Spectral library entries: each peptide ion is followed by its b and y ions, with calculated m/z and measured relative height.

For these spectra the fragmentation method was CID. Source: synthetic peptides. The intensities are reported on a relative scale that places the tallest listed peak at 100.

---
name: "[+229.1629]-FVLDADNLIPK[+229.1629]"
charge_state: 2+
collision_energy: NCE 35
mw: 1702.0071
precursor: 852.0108
mz_array: [376.28, 377.24, 473.33, 476.31, 586.41, 589.39, 699.50, 704.42, 775.46, 813.54, 890.48, 928.57, 999.60, 1004.53, 1114.63, 1117.61, 1227.71, 1230.69, 1326.78, 1327.75]
intensity_array: [8, 7, 100, 9, 13, 9, 4, 38, 6, 21, 32, 4, 21, 12, 7, 33, 6, 67, 5, 2]
ion: ["y1", "b1", "y2", "b2", "y3", "b3", "y4", "b4", "b5", "y5", "b6", "y6", "y7", "b7", "y8", "b8", "y9", "b9", "y10", "b10"]

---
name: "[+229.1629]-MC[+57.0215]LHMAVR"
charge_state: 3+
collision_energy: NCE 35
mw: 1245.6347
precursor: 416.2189
mz_array: [175.12, 274.19, 307.17, 345.22, 361.21, 363.71, 386.20, 443.72, 451.72, 476.26, 487.23, 521.24, 536.77, 613.32, 634.33, 771.38]
intensity_array: [7, 3, 28, 36, 3, 4, 74, 3, 14, 100, 19, 19, 6, 17, 52, 3]
ion: ["y1", "y2", "y5++", "y3", "b1", "y6++", "b4++", "y7++", "b5++", "y4", "b6++", "b2", "b7++", "y5", "b3", "b4"]

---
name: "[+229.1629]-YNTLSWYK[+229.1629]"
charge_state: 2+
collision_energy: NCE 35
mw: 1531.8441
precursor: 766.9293
mz_array: [376.28, 393.23, 507.28, 539.34, 608.32, 721.41, 725.42, 808.44, 812.45, 925.53, 994.52, 1026.58, 1140.63, 1157.58]
intensity_array: [38, 22, 27, 61, 44, 55, 52, 44, 100, 37, 19, 26, 55, 27]
ion: ["y1", "b1", "b2", "y2", "b3", "b4", "y3", "b5", "y4", "y5", "b6", "y6", "y7", "b7"]

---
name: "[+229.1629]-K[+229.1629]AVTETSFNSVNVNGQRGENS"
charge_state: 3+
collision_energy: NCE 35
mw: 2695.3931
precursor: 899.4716
mz_array: [294.22, 329.74, 379.27, 429.79, 480.73, 494.32, 544.84, 562.26, 587.43, 588.36, 630.80, 658.47, 661.89, 690.32, 718.91, 747.34, 757.53, 761.36, 762.43, 811.96, 855.40, 858.58, 861.38, 868.98, 918.52, 960.45, 970.44, 975.54, 987.62, 1004.05, 1068.08, 1074.49, 1088.67, 1146.13, 1173.56, 1174.64, 1175.70, 1239.16, 1260.59, 1322.77, 1374.64, 1436.81, 1521.70, 1523.85, 1608.74, 1622.92, 1709.78, 1939.87]
intensity_array: [2, 5, 6, 7, 5, 15, 12, 11, 7, 44, 1, 3, 30, 4, 100, 33, 10, 6, 75, 35, 19, 35, 70, 91, 50, 27, 6, 32, 11, 10, 15, 83, 9, 15, 21, 15, 12, 19, 22, 7, 18, 4, 6, 4, 3, 2, 3, 1]
ion: ["b1++", "b2++", "b3++", "b4++", "y9++", "b5++", "b6++", "y5", "b1", "b7++", "y12++", "b2", "b8++", "y6", "b9++", "y7", "b3", "y14++", "b10++", "b11++", "y16++", "b4", "y8", "b12++", "b13++", "y9", "y18++", "b14++", "b5", "b15++", "b16++", "y10", "b6", "b17++", "y11", "b18++", "b7", "b19++", "y12", "b8", "y13", "b9", "y14", "b10", "y15", "b11", "y16", "y18"]

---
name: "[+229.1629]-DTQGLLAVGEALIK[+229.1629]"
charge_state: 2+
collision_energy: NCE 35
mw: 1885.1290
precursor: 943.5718
mz_array: [345.20, 376.28, 446.24, 489.36, 574.30, 602.44, 631.32, 673.48, 744.41, 771.48, 802.52, 857.49, 859.55, 928.53, 958.61, 1027.60, 1029.65, 1084.62, 1142.73, 1213.66, 1255.82, 1284.70, 1312.84, 1397.78, 1440.90, 1510.87, 1541.95]
intensity_array: [74, 47, 7, 29, 8, 20, 13, 37, 39, 1, 9, 51, 87, 42, 32, 51, 56, 7, 33, 22, 8, 15, 18, 19, 3, 22, 100]
ion: ["b1", "y1", "b2", "y2", "b3", "y3", "b4", "y4", "b5", "y13++", "y5", "b6", "y6", "b7", "y7", "b8", "y8", "b9", "y9", "b10", "y10", "b11", "y11", "b12", "y12", "b13", "y13"]

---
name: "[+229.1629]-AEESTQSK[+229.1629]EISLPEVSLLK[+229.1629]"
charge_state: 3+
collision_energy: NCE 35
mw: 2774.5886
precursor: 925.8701
mz_array: [301.21, 376.28, 430.25, 489.36, 507.82, 559.29, 602.44, 646.32, 660.36, 689.48, 724.89, 747.37, 781.43, 788.54, 824.94, 875.43, 881.49, 907.57, 917.59, 951.09, 962.46, 994.53, 1014.64, 1044.07, 1065.64, 1087.58, 1109.16, 1127.72, 1144.13, 1173.68, 1200.67, 1214.76, 1238.20, 1327.84, 1448.76, 1456.88, 1561.85, 1648.88, 1761.96]
intensity_array: [3, 17, 6, 13, 2, 7, 6, 4, 11, 21, 52, 3, 38, 14, 51, 5, 62, 3, 3, 8, 2, 26, 100, 18, 3, 12, 15, 10, 10, 13, 15, 22, 9, 8, 2, 3, 2, 2, 6]
ion: ["b1", "y1", "b2", "y2", "y7++", "b3", "y3", "b4", "b8++", "y4", "b9++", "b5", "b10++", "y5", "b11++", "b6", "b12++", "y12++", "y6", "y13++", "b7", "b14++", "y7", "b15++", "y15++", "b16++", "y16++", "y8", "b17++", "y17++", "b18++", "y9", "y18++", "y10", "b9", "y11", "b10", "b11", "b12"]

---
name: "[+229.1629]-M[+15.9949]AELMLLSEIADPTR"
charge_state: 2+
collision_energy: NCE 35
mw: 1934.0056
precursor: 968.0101
mz_array: [373.22, 377.21, 401.21, 444.72, 448.24, 488.25, 501.27, 559.28, 577.29, 672.37, 690.37, 744.39, 801.41, 821.41, 888.44, 934.49, 1001.53, 1047.58, 1114.61, 1134.61, 1245.65, 1263.65, 1358.73, 1376.74, 1447.77, 1487.78, 1558.81, 1562.80, 1760.90]
intensity_array: [100, 6, 1, 1, 3, 9, 1, 6, 12, 17, 10, 1, 7, 13, 22, 16, 14, 13, 15, 5, 19, 8, 17, 11, 10, 5, 14, 74, 4]
ion: ["y3", "b1", "y7++", "y8++", "b2", "y4", "y9++", "y5", "b3", "y6", "b4", "y13++", "y7", "b5", "y8", "b6", "y9", "b7", "y10", "b8", "y11", "b9", "y12", "b10", "b11", "y13", "y14", "b12", "b14"]

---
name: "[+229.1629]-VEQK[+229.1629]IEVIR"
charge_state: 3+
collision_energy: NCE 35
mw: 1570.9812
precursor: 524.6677
mz_array: [175.12, 288.20, 329.24, 387.27, 458.28, 472.30, 493.83, 516.31, 528.84, 557.86, 586.34, 593.37, 622.38, 629.40, 642.90, 699.44, 1243.76]
intensity_array: [12, 1, 5, 16, 15, 27, 4, 3, 8, 18, 2, 100, 19, 8, 81, 41, 1]
ion: ["y1", "y2", "b1", "y3", "b2", "b4++", "y6++", "y4", "b5++", "y7++", "b3", "b6++", "y8++", "y5", "b7++", "b8++", "y8"]

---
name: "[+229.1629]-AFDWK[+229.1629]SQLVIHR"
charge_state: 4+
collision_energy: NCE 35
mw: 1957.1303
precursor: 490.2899
mz_array: [175.12, 213.13, 262.67, 284.84, 301.21, 312.18, 319.21, 383.24, 403.93, 425.26, 426.76, 448.28, 465.95, 524.33, 553.82, 563.30, 595.35, 597.34, 605.39, 637.41, 661.37, 717.91, 749.38, 765.47, 767.45, 823.99, 852.51]
intensity_array: [3, 4, 8, 1, 1, 13, 8, 3, 2, 61, 25, 4, 19, 61, 100, 20, 10, 29, 3, 44, 60, 32, 2, 5, 14, 3, 3]
ion: ["y1", "y3++", "y4++", "y7+++", "b1", "y2", "y5++", "y6++", "y8+++", "y3", "y7++", "b2", "y9+++", "y4", "b5++", "b3", "b11+++", "b6++", "y8++", "y5", "b7++", "b8++", "b4", "y6", "b9++", "b10++", "y7"]

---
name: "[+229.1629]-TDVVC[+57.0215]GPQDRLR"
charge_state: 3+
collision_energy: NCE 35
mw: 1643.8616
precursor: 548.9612
mz_array: [175.12, 222.66, 280.17, 288.20, 331.22, 392.72, 421.24, 444.30, 446.24, 501.25, 600.32, 644.38, 657.83, 679.34, 735.88, 784.44, 804.41, 841.46, 861.43, 1086.55, 1201.57]
intensity_array: [11, 45, 1, 9, 3, 8, 9, 8, 88, 3, 100, 39, 12, 43, 36, 1, 10, 3, 13, 1, 21]
ion: ["y1", "y3++", "y4++", "y2", "b1", "y6++", "y7++", "y3", "b2", "y8++", "y10++", "b4", "y11++", "b10++", "b11++", "y6", "b5", "y7", "b6", "b8", "b9"]

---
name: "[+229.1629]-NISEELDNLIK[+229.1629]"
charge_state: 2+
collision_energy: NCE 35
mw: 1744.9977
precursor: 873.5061
mz_array: [344.21, 376.28, 457.30, 489.36, 544.33, 601.85, 602.44, 645.36, 673.37, 716.49, 802.41, 831.51, 915.50, 944.60, 1030.53, 1073.64, 1144.57, 1202.68, 1257.65, 1289.71, 1370.74, 1402.80]
intensity_array: [22, 45, 19, 23, 10, 1, 10, 3, 24, 100, 32, 22, 17, 22, 95, 21, 18, 10, 31, 38, 37, 10]
ion: ["b1", "y1", "b2", "y2", "b3", "y8++", "y3", "y9++", "b4", "y4", "b5", "y5", "b6", "y6", "b7", "y7", "b8", "y8", "b9", "y9", "b10", "y10"]